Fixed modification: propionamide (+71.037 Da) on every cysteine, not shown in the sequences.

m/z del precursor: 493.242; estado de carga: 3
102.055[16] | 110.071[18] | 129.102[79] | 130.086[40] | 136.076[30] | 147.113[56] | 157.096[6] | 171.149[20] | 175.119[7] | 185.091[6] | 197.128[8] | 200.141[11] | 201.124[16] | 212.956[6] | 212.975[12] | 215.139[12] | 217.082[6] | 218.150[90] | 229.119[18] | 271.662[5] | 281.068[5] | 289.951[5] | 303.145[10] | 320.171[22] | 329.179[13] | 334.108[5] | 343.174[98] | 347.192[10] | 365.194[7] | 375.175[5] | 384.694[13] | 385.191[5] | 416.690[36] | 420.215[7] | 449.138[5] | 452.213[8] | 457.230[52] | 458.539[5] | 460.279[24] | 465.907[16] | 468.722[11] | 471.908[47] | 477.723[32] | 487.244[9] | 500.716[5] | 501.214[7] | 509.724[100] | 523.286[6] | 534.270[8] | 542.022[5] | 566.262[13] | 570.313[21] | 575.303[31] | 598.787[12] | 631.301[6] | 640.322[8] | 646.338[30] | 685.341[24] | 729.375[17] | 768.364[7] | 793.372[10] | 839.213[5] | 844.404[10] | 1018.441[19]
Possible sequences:
1) YRHLDM(+15.99)ADLEAK: secure
Mods: oxidation on M6
Formula: C63H100N18O21S
Matched intensity: 78%
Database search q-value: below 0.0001
Protein's organism: Bos taurus
Interpreted peaks:
* 102.055 = imm(E)
* 110.071 = imm(H)
* 129.102 = y1-H2O
* 130.086 = y1-NH3
* 136.076 = imm(Y)
* 147.113 = y1
* 200.141 = y2-H2O
* 201.124 = y2-NH3
* 218.150 = y2
* 229.119 = b3^2
* 303.145 = b2-NH3
* 320.171 = b2
* 329.179 = y3-H2O
* 334.108 = internal DM(+15.99)A
* 343.174 = b5^2
* 347.192 = y3
* 416.690 = b6^2
* 452.213 = b7^2
* 457.230 = b3
* 460.279 = y4
* 471.908 = prec-CH4SO^3
* 500.716 = b8-H2O^2
* 501.214 = b8-NH3^2
* 509.724 = b8^2
* 566.262 = b9^2
* 570.313 = b4
* 575.303 = y5
* 646.338 = y6
* 685.341 = b5
* 729.375 = y7-CH4SO
* 793.372 = y7
* 844.404 = y8-CH4SO
* 1018.441 = b8

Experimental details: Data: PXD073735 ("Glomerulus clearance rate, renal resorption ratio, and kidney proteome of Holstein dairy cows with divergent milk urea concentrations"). The specimen is from Bos taurus. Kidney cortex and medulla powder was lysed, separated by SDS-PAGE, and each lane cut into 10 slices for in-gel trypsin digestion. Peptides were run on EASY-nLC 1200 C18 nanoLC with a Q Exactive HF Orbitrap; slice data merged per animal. Experimental condition: strain: German Holstein; material: kidney cortex and medulla; medium: total mixed ration, 15% crude protein. The protein sample was treated with trypsin for digestion. The experiment used Q Exactive HF as its mass spectrometer.